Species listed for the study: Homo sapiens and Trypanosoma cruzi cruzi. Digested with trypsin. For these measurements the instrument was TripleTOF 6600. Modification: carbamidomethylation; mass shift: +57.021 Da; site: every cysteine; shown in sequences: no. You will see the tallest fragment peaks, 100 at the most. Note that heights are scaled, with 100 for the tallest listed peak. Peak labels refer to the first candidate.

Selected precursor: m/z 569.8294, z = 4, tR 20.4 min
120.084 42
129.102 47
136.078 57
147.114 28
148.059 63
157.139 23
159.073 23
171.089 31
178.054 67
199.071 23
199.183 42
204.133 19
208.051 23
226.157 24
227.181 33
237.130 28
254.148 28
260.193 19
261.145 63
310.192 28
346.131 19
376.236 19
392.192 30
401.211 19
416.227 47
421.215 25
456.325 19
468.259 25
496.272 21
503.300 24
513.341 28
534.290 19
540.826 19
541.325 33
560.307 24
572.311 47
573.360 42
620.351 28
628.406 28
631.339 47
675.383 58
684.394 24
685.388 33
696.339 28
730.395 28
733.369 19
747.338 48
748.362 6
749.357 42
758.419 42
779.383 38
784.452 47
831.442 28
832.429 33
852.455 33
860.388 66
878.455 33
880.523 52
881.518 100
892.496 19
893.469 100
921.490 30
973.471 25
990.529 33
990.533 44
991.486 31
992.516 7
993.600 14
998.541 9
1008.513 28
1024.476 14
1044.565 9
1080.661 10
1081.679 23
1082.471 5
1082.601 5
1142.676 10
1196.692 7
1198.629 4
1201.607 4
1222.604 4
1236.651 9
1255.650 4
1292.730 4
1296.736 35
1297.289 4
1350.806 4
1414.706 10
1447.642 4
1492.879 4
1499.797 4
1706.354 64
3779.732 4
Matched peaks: b4+ = 456.325 | b5+ = 513.341 | y10++ = 540.826 | b11++ = 541.325 | b7+ = 685.388 | y7+ = 784.452 | b17++ = 852.455 | b9+ = 881.518 | y10+ = 1080.661 | y12+ = 1296.736
Potential peptides:
1. KTLLGDGPVVTDPKAPNVVVTR - 90%
Formula: C101H174N28O31
Calculated mass: 2275.2900 Da
Explained intensity: 14%
Protein match: Rho GDP-dissociation inhibitor 2 (ARHGDIB, P52566)
Taxon: Homo sapiens
Neutral mass: 2275.288 Da
Residues whose order the peaks leave open: K1-L4, D6-G7, P8-V9, P13-A15, P16-N17, V18-R22